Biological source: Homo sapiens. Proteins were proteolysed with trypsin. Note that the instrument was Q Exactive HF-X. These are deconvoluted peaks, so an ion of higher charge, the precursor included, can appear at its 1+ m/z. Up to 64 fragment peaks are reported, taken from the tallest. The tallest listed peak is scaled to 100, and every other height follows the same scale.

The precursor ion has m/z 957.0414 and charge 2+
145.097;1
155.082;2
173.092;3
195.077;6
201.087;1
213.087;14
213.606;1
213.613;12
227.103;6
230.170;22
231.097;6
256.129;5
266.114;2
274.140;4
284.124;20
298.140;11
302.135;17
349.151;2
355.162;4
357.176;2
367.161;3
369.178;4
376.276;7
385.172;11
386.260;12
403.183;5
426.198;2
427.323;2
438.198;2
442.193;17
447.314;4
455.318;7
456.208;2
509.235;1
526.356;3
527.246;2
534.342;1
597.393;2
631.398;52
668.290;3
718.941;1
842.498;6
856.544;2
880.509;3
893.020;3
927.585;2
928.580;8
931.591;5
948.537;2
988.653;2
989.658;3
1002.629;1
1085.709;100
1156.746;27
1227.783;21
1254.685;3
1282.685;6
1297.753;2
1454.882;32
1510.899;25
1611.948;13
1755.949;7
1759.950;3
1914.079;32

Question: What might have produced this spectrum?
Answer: (ac)-STATGPEAAPK(tmt)PSAK(tmt) (prob. 0.99)

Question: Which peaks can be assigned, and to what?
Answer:
internal-TA-CO 145.097
internal-GP 155.082
internal-TA 173.092
internal-EA 201.087
b(2)-H2O+ 213.087
internal-PE 227.103
tag ion 230.170
b(2)+ 231.097
internal-TGP 256.129
a(3)+ 274.140
b(3)-H2O+ 284.124
internal-PEA 298.140
b(3)+ 302.135
internal-GPEA 355.162
internal-PEAA 369.178
y(1)+ 376.276
b(4)-H2O+ 385.172
b(4)+ 403.183
internal-PK(tmt)-CO 427.323
b(5)-H2O+ 442.193
y(2)+ 447.314
internal-PK(tmt) 455.318
internal-APK(tmt) 526.356
y(3)+ 534.342
internal-AAPK(tmt) 597.393
y(4)+ 631.398
b(7)-H2O+ 668.290
precursor-NH3++ 948.537
y(5)+ 988.653
y(5)+ 13C 989.658
y(6)+ 1085.709
y(7)+ 1156.746
y(8)+ 1227.783
a(11)+ 1254.685
b(11)+ 1282.685
y(11)+ 1510.899
y(12)+ 1611.948

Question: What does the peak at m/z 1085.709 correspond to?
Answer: At m/z 1085.709: y(6)+, corresponding to the last 6 residues (PKPSAK), charge 1+.

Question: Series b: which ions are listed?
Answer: b2, b3, b4 and b11.

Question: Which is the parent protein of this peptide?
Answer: Epidermal growth factor receptor kinase substrate 8-like protein 1 (EPS8L1, Q8TE68), residues 2 to 16.

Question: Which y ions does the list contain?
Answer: y1, y2, y3, y4, y5, y6, y7, y8, y11 and y12.